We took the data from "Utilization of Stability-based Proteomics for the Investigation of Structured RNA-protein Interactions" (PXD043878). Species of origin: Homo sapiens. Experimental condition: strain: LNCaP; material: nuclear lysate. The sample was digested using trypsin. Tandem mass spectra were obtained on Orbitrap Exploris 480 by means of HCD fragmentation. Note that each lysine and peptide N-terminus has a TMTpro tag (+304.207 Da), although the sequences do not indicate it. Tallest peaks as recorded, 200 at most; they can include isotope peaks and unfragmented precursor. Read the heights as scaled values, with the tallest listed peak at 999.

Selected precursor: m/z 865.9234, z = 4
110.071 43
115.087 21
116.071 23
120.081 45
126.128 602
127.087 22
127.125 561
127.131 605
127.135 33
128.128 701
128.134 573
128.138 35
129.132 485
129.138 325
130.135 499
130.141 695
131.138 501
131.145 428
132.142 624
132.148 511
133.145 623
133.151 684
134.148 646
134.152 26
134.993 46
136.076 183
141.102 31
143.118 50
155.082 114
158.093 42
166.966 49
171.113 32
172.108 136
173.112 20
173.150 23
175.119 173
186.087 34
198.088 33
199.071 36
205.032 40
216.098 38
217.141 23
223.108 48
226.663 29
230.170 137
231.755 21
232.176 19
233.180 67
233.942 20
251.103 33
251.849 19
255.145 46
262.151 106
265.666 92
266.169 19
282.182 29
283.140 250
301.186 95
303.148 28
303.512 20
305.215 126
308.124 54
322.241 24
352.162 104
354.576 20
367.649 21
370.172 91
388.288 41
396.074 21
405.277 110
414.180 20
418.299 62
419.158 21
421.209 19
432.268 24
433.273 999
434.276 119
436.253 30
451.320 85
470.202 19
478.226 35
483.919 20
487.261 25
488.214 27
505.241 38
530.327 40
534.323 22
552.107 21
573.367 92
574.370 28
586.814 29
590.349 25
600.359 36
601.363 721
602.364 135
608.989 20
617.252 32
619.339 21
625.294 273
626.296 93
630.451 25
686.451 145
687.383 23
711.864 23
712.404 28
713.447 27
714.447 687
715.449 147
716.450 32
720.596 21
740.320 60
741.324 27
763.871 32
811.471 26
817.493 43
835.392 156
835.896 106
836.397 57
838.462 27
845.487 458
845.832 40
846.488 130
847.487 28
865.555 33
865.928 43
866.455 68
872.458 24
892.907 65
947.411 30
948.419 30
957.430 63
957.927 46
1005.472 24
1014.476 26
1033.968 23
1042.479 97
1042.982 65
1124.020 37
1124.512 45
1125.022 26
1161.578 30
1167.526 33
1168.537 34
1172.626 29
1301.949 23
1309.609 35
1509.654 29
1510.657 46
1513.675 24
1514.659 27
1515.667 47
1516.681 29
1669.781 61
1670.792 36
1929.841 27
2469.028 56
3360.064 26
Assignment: QPAIMPGQSYGLEDGSCSYKDFSESR [firm]
Chemical formula: C137[13C]14H232N34[15N]4O50S2 | Calculated mass: 3459.6572 Da | Matched intensity: 85% | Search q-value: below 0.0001 | Neutral mass: 3459.664 Da
Peak annotations: y1 = 175.119 | y2 = 262.151 | y4 = 478.226 | y5 = 625.294 | y6 = 740.320 | y7 = 1172.626 | y7(2+) = 586.814 | y9(2+) = 711.864 | y12 = 1669.781 | y12(2+) = 835.392 | y13(2+) = 892.907 | y14(2+) = 957.430 | y16(2+) = 1042.479 | y17(2+) = 1124.020 | y18(2+) = 1167.526 | b1 = 433.273 | b2 = 530.327 | b3 = 601.363 | b4 = 714.447 | b5 = 845.487 | y1-17 = 158.093 | y14-18(2+) = 948.419 | y16-17(2+) = 1033.968 | a1 = 405.277 | a3 = 573.367 | a4 = 686.451 | a5 = 817.493 | int(PG-28) = 127.087 | int(GL-28) = 143.118 | int(PG) = 155.082 | int(GL) = 171.113 | int(GQ) = 186.087 | int(QS-18) = 198.088 | int(QS) = 216.098 | int(SY-28) = 223.108 | int(SY) = 251.103 | int(PAI) = 282.182 | int(PGQ) = 283.140 | int(SYG) = 308.124 | int(PGQS) = 370.172 | int(MPGQ) = 414.180 | int(SYGL) = 421.209 | F immonium = 120.081 | Y immonium = 136.076 | cleaved tag = 305.215 | reporter ion = 126.128 | reporter ion = 127.125 | reporter ion = 127.131 | reporter ion = 127.135 | reporter ion = 128.128 | reporter ion = 128.134 | reporter ion = 128.138 | reporter ion = 129.132 | reporter ion = 129.138 | reporter ion = 130.135 | reporter ion = 130.141 | reporter ion = 131.138 | reporter ion = 131.145 | reporter ion = 132.142 | reporter ion = 132.148 | reporter ion = 133.145 | reporter ion = 133.151 | reporter ion = 134.148 | reporter ion = 134.152 | b1 M+1 = 434.276 | a3 M+1 = 574.370 | b3 M+1 = 602.364 | y5 M+1 = 626.296 | b4 M+1 = 715.449 | b4 M+2 = 716.450 | y6 M+1 = 741.324 | y12(2+) M+1 = 835.896 | y12(2+) M+2 = 836.397 | b5 M+1 = 846.488 | b5 M+2 = 847.487 | y14(2+) M+1 = 957.927 | y16(2+) M+1 = 1042.982 | y17(2+) M+1 = 1124.512 | y17(2+) M+2 = 1125.022 | y12 M+1 = 1670.792